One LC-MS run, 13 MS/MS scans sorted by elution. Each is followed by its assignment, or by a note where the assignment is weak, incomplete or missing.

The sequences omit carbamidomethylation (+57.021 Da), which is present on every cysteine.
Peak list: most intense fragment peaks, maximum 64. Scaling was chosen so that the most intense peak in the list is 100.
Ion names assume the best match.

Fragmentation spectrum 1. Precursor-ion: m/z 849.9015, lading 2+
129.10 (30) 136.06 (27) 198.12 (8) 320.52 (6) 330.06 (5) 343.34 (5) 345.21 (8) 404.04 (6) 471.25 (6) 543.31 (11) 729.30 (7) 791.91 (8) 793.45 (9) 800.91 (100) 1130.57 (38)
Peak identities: 800.91 -> precursor-H3PO4++ | 1130.57 -> y11 | 129.10 -> y1-H2O | 543.31 -> y5 | 345.21 -> y3 | 198.12 -> b2-H2O | 471.25 -> b5-H3PO4
Possible identities:
1. KSVSS(+79.97)PTSSNTPTPTK	0.35
2. KS(+79.97)VSSPTSSNTPTPTK	0.20

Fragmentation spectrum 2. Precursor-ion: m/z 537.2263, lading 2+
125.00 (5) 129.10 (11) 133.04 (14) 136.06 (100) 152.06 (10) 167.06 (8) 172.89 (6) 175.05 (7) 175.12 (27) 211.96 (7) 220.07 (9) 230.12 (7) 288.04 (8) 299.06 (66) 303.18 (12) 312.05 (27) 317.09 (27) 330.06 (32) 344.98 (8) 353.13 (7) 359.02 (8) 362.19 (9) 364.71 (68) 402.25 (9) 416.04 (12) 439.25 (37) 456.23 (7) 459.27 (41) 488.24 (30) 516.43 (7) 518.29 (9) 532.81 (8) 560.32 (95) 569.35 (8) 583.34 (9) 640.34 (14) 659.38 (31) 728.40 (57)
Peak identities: 560.32 -> y5 | 364.71 -> y7-H3PO4++ | 728.40 -> y7-H3PO4 | 459.27 -> y4 | 659.38 -> y6 | 488.24 -> precursor-H3PO4++ | 317.09 -> b3-H3PO4 | 175.12 -> y1 | 133.04 -> a1 | 303.18 -> y2 | 220.07 -> a2 | 402.25 -> y3
Possible identities:
1. CSS(+79.97)VTGVQR	0.90
2. CS(+79.97)SVTGVQR	0.05
Modifications: phosphorylation on S3
Bonds covered: 6 of 8
Protein's organism: Homo sapiens

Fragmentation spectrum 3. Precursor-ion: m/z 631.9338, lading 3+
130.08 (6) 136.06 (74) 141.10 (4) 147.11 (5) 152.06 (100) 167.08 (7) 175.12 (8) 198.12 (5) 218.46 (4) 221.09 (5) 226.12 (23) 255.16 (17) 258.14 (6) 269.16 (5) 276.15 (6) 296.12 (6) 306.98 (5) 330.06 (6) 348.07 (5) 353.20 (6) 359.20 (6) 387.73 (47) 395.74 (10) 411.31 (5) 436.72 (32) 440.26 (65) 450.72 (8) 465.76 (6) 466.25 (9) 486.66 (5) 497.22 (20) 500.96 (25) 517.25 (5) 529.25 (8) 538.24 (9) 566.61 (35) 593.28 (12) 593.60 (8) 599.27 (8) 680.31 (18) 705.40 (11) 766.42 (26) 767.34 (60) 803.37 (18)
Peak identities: 440.26 -> b4-H3PO4 | 767.34 -> y7 | 497.22 -> y9++ | 803.37 -> b7-H3PO4 | 680.31 -> y6 | 593.28 -> y5 | 538.24 -> b4 | 450.72 -> b8-H3PO4++ | 599.27 -> precursor-H3PO4+++ | 276.15 -> y2 | 258.14 -> y2-H2O | 130.08 -> y1-NH3 | 269.16 -> b5-H3PO4++ | 147.11 -> y1
Possible identities:
1. SRLT(+79.97)PVS(+79.97)PESSSTEEK	0.65
2. S(+79.97)RLTPVS(+79.97)PESSSTEEK	0.30
Protein's organism: Homo sapiens

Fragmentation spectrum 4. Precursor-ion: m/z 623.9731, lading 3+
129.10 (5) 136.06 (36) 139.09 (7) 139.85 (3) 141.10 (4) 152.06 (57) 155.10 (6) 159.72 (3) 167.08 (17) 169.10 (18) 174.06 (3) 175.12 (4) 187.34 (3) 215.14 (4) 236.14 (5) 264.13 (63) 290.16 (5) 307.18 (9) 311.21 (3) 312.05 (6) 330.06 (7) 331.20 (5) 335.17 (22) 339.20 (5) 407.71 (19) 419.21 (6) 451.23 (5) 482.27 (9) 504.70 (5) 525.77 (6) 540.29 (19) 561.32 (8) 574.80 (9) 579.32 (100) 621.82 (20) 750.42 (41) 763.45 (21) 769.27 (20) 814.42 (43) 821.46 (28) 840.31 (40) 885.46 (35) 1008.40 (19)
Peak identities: 579.32 -> y5 | 840.31 -> b7 | 763.45 -> y7 | 769.27 -> b6 | 1008.40 -> b9 | 482.27 -> y4 | 561.32 -> y5-H2O | 339.20 -> internal APAV | 290.16 -> y5++ | 504.70 -> b9++ | 129.10 -> y1-H2O
Possible identities:
1. RGS(+79.97)MEQAPAVALPPTHK	0.90
Modifications: phosphorylation on S3
Bonds covered: 6 of 16
Protein's organism: Homo sapiens

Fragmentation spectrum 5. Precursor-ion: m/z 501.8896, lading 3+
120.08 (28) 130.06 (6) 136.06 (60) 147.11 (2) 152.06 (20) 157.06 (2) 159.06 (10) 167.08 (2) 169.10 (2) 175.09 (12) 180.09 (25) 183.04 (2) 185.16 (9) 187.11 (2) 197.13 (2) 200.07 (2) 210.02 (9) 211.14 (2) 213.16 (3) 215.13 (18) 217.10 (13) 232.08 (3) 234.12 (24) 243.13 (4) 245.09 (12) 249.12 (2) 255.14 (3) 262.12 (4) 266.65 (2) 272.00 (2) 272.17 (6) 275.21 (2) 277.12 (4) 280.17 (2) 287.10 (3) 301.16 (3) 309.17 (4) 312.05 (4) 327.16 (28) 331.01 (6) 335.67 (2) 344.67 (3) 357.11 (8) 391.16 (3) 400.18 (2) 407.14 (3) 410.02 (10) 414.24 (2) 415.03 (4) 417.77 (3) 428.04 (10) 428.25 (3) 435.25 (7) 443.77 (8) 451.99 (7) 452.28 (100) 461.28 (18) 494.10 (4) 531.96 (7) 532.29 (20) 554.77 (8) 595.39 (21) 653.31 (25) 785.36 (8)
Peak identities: 120.08 -> F immonium | 234.12 -> a2 | 532.29 -> y4 | 245.09 -> b2-NH3 | 435.25 -> y3 | 262.12 -> b2 | 301.16 -> y5-H3PO4++ | 344.67 -> y6-H3PO4++ | 391.16 -> b3 | 275.21 -> y2 | 266.65 -> y4++ | 147.11 -> y1
Possible identities:
1. NFELVDSS(+79.97)PCKK	0.90
2. NFELVDS(+79.97)SPCKK	0.10
Modifications: phosphorylation on S8
Bonds covered: 6 of 11
Protein's organism: Homo sapiens

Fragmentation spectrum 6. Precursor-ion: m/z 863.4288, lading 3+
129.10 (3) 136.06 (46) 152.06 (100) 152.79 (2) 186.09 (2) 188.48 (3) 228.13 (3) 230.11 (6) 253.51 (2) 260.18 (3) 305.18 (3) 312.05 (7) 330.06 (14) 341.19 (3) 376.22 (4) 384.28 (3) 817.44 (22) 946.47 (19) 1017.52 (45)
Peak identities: 1017.52 -> y11 | 817.44 -> y9 | 946.47 -> y10 | 230.11 -> internal ASA | 376.22 -> y4 | 341.19 -> b3 | 305.18 -> y3 | 129.10 -> y1-H2O
Possible identities:
1. SPRPTS(+79.97)APAITQGQVAEGGVLDASAK	0.25
2. SPRPTSAPAIT(+79.97)QGQVAEGGVLDASAK	0.15
3. SPRPT(+79.97)SAPAITQGQVAEGGVLDASAK	0.10
4. S(+79.97)PRPTSAPAITQGQVAEGGVLDASAK	0.05

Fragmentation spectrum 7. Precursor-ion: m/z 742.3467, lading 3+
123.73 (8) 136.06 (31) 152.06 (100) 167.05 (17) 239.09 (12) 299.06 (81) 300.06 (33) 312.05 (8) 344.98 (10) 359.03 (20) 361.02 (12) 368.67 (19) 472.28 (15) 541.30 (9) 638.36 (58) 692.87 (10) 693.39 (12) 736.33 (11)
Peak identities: 638.36 -> y6-H3PO4 | 368.67 -> y6++ | 472.28 -> y4 | 736.33 -> y6 | 541.30 -> y5-H3PO4
Possible identities:
1. AGISTTSVCEGQIANPS(+79.97)PISR	0.60

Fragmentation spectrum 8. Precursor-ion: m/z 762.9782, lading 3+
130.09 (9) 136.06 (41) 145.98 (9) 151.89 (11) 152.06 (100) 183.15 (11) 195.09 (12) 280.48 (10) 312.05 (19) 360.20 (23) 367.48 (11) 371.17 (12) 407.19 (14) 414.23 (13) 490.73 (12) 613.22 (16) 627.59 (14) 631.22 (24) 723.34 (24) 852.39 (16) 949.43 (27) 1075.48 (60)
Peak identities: 1075.48 -> y10-H3PO4 | 949.43 -> y8 | 631.22 -> b6 | 723.34 -> y6 | 360.20 -> y3 | 613.22 -> b6-H2O | 852.39 -> y7 | 195.09 -> b2
Possible identities:
1. HGS(+79.97)PTAPICLGS(+79.97)PEFTDQGR	0.85
Modifications: phosphorylation on S3 and phosphorylation on S12
Bonds covered: 6 of 19
Protein's organism: Homo sapiens

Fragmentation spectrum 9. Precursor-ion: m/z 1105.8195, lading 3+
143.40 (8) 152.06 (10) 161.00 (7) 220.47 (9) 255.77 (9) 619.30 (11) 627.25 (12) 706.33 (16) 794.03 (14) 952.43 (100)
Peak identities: 952.43 -> y17++ | 706.33 -> y6 | 619.30 -> y5
Possible identities:
1. AMLSQMNVTAPTS(+79.97)PPVQQNMMNSASAMNQR	0.25
2. AMLS(+79.97)QMNVTAPTSPPVQQNMMNSASAMNQR	0.20
3. AMLSQMNVT(+79.97)APTSPPVQQNMMNSASAMNQR	0.10

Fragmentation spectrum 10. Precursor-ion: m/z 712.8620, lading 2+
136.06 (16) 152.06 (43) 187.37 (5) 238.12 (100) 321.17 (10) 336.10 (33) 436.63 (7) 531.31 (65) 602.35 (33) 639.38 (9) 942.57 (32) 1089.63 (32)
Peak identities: 238.12 -> b3-H3PO4 | 531.31 -> y5 | 336.10 -> b3 | 602.35 -> y6 | 1089.63 -> y10 | 942.57 -> y9 | 321.17 -> y3
Possible identities:
1. S(+79.97)PAFVQLAPLSSK	0.90
Modifications: phosphorylation on S1
Bonds covered: 5 of 12
Protein's organism: Homo sapiens

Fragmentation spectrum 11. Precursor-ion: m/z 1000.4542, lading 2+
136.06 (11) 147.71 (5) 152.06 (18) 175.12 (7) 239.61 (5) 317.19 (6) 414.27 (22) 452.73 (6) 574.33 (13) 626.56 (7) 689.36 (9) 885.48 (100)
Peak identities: 885.48 -> y9 | 574.33 -> y6 | 689.36 -> y7 | 175.12 -> y1 | 317.19 -> y3
Possible identities:
1. GLLSDS(+79.97)M(+15.99)TDVPVDTGVAAR	0.35
2. GLLS(+79.97)DSM(+15.99)TDVPVDTGVAAR	0.30
3. GLLSDSM(+15.99)T(+79.97)DVPVDTGVAAR	0.25
Protein's organism: Homo sapiens

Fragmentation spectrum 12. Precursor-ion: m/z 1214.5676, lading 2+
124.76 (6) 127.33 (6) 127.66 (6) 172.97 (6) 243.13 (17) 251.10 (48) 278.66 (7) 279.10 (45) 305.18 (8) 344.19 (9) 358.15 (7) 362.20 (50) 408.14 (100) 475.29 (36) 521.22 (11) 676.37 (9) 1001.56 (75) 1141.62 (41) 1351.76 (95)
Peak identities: 408.14 -> b3 | 1351.76 -> y14-H3PO4 | 1001.56 -> y10 | 362.20 -> y4 | 251.10 -> a2 | 279.10 -> b2 | 1141.62 -> y12-H3PO4 | 475.29 -> y5 | 243.13 -> internal EI | 521.22 -> b4 | 344.19 -> y4-H2O | 305.18 -> y3
Possible identities:
1. DYEIESQNPLAS(+79.97)PTNTLLGSAK	0.90
Modifications: phosphorylation on S12
Bonds covered: 7 of 21
Protein's organism: Homo sapiens

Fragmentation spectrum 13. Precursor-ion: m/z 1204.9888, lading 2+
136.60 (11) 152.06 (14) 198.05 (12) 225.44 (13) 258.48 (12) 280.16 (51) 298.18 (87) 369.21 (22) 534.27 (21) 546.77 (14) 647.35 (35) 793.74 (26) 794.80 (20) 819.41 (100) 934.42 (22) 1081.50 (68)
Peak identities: 819.41 -> y9 | 298.18 -> b3 | 1081.50 -> y11 | 280.16 -> b3-H2O | 647.35 -> y7 | 934.42 -> y10 | 369.21 -> b4 | 534.27 -> y6
Possible identities:
1. SPLAPS(+79.97)EGAGS(+79.97)DVFDGDLGMGAAK	0.85
Modifications: phosphorylation on S6 and phosphorylation on S11
Bonds covered: 7 of 23
Protein's organism: Homo sapiens

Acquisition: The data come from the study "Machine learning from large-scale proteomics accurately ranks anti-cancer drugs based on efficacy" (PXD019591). Sample species: Homo sapiens. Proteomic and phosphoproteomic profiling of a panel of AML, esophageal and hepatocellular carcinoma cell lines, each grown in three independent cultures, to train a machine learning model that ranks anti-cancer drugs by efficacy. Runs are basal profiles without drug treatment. Sample conditions: material: cancer cell line. enzyme=trypsin. Note that the instrument was Q Exactive Plus.